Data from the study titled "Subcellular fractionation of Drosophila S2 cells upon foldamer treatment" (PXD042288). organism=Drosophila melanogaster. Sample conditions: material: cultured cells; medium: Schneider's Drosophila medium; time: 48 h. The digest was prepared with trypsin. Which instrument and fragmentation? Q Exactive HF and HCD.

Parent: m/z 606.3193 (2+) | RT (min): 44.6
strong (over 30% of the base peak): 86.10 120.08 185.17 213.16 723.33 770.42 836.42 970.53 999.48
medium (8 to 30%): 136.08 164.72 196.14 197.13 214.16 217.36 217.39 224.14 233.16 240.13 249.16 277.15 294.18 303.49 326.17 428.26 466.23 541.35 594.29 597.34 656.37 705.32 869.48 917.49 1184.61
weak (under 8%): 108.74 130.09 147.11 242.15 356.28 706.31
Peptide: VIYIEQGDFK, very high, 99%
Calculated monoisotopic mass: 1210.6234 Da
Matched intensity: 58%
Backbone bonds with an ion: 7 of 9
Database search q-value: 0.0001
Source protein: Probable glutamine--tRNA ligase (GlnRS, Q9Y105)
Position in protein: 614-623
Species: Drosophila melanogaster
Fragment annotation:
mz,ion
86.10,imm(L/I)
120.08,imm(F)
130.09,y1-17
136.08,imm(Y)
147.11,y1
185.17,a2
213.16,b2
277.15,y2-17
294.18,y2
466.23,y4
594.29,y5
705.32,y6-18
706.31,y6-17
723.33,y6
836.42,y7
999.48,y8